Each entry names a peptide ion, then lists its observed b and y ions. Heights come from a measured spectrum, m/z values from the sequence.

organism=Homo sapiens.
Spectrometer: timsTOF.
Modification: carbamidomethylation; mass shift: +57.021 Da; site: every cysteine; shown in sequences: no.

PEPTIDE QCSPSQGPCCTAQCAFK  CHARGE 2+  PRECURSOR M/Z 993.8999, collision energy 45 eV
525.249 31 (y4), 653.308 60 (y5), 688.272 70 (b6), 724.345 93 (y6), 745.293 64 (b7), 825.392 81 (y7), 985.423 100 (y8), 1145.454 33 (y9),
1242.506 67 (y10), 1299.528 84 (y11)

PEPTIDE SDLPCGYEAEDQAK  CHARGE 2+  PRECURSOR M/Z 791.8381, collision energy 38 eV
316.150 52 (b3), 461.235 84 (y4), 630.255 64 (b6), 790.358 62 (y7), 953.421 44 (y8), 1010.443 100 (y9), 1170.473 79 (y10)

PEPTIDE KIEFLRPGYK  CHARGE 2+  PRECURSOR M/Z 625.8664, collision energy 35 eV
464.250 100 (y4), 518.297 53 (b4), 620.352 46 (y5), 733.436 58 (y6), 787.482 21 (b6), 880.504 37 (y7), 941.557 29 (b8), 1009.547 66 (y8),
1104.620 41 (b9), 1122.631 32 (y9)

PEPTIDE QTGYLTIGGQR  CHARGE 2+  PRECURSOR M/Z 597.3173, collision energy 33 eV
360.199 77 (y3), 417.220 6 (y4), 530.305 95 (y5), 563.282 45 (b5), 631.352 100 (y6), 744.436 55 (y7), 907.500 28 (y8), 964.521 11 (y9),
1065.569 16 (y10)

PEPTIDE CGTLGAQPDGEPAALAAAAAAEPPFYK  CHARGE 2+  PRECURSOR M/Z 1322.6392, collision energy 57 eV
651.350 50 (y5), 688.308 97 (b7), 785.361 100 (b8), 851.430 51 (y7), 1086.452 48 (b11), 1390.737 54 (y14), 1558.826 16 (y16), 1580.737 35 (b17)

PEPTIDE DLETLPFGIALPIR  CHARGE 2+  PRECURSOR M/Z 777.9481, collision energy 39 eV
358.161 59 (b3), 385.256 36 (y3), 459.209 100 (b4), 498.340 28 (y4), 569.377 43 (y5), 572.293 25 (b5), 739.482 6 (y7), 886.551 34 (y8),
983.604 46 (y9), 986.519 18 (b9), 1096.688 13 (y10)

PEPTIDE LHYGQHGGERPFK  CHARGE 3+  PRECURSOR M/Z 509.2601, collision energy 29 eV
391.234 10 (y3), 464.243 65 (y8²⁺), 556.783 88 (y10²⁺), 638.315 55 (y11²⁺), 733.399 73 (y6), 790.421 100 (y7), 927.480 33 (y8)

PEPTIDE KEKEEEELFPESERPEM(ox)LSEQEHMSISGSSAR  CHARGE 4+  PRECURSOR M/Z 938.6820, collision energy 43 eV
386.240 49 (b3), 477.242 91 (y5), 516.748 42 (y10²⁺), 564.274 52 (y6), 644.325 98 (b5), 645.299 59 (y12²⁺), 677.358 57 (y7), 764.390 48 (y8),
880.921 69 (b14²⁺), 902.410 100 (b7)

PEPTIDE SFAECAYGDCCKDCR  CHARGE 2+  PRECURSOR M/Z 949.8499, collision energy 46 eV
306.145 40 (b3), 335.150 47 (y2), 435.187 38 (b4), 450.177 56 (y3), 595.218 54 (b5), 666.255 56 (b6), 738.302 14 (y5), 898.333 100 (y6),
1001.367 8 (b9), 1070.381 21 (y8), 1233.445 14 (y9), 1464.512 73 (y11)

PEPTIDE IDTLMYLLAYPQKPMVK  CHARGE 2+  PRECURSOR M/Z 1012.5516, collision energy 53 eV
443.250 75 (b4), 474.274 100 (y4), 574.291 24 (b5), 602.369 59 (y5), 737.354 74 (b6), 827.481 96 (y7), 850.438 54 (b7), 963.522 36 (b8),
990.544 46 (y8), 1034.559 46 (b9), 1061.581 66 (y9), 1174.665 31 (y10), 1287.749 21 (y11), 1450.813 43 (y12)

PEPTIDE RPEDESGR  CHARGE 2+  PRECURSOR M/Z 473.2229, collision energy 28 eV
383.204 58 (b3), 448.215 33 (y4), 498.231 100 (b4), 563.242 80 (y5), 627.273 56 (b5), 692.285 69 (y6), 714.305 48 (b6), 771.327 19 (b7),
789.337 43 (y7)

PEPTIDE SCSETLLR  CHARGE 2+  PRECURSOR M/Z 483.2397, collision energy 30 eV
288.203 58 (y2), 401.287 34 (y3), 502.335 29 (y4), 631.377 60 (y5), 718.409 100 (y6), 878.440 42 (y7)